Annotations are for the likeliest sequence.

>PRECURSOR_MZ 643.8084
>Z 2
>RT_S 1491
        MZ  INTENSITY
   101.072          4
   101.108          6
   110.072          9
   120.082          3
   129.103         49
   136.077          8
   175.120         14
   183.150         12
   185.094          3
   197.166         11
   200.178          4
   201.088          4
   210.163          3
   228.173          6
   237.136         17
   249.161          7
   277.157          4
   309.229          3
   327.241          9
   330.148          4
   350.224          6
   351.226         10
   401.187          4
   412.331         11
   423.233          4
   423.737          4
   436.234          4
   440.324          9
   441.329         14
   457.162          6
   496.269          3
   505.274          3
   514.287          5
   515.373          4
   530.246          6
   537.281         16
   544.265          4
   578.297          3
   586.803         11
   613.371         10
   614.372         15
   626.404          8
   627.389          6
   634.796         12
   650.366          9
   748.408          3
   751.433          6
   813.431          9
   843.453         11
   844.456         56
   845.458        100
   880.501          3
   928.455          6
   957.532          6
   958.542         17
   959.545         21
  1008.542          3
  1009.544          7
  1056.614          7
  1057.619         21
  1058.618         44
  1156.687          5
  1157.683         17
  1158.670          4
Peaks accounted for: y_4 = 436.234, y_5 = 537.281, y_6 = 650.366, y_7 = 813.431, y_8 = 928.455, b_4-NH3 = 457.162, a_1 = 101.072, F immonium = 120.082, Y immonium = 136.077
Candidate peptides:
- QTEDYITGRFG (fairly confident, 90%)
Chemical formula: C56H83N15O20; Theoretical neutral mass: 1285.5939 Da; Precursor error: +6.5 ppm; Intensity explained: 9%; Source protein: Phosphate ABC transporter ATP-binding protein (C3Y92_19100, A0A4V0YRB6); Residues: 243-253; Precursor neutral mass: 1285.602 Da; Residues whose order the peaks leave open: Q1-E3, G8-G11

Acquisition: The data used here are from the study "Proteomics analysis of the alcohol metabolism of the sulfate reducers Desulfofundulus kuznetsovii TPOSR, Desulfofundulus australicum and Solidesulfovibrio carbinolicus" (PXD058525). Sample details: material: cells; genotype: wild type; treatment: electron donor: ethanol; dose: 20 mM; medium: sulfate basal medium with cobalt and vitamin B12; time: mid-exponential phase. The protein sample was treated with trypsin for digestion. Mass spectrometer Orbitrap Exploris 480, fragmentation HCD.